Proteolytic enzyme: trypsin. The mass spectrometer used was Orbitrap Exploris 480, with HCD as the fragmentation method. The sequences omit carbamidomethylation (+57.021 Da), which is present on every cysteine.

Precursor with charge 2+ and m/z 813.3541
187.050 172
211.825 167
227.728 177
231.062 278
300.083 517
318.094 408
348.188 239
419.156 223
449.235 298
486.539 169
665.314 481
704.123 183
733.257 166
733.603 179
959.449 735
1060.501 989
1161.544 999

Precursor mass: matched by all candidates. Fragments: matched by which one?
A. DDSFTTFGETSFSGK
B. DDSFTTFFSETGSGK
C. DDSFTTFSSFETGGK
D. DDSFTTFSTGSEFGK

Answer: B
Looking at matched b and y ions, we get 5 for A, 8 for B, 5 for C and 5 for D.

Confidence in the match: almost certain
Explained peaks: 348.188: y4, 449.235: y5, 665.314: y7, 959.449: y9, 1060.501: y10, 1161.544: y11, 231.062: b2, 318.094: b3, 300.083: b3-H2O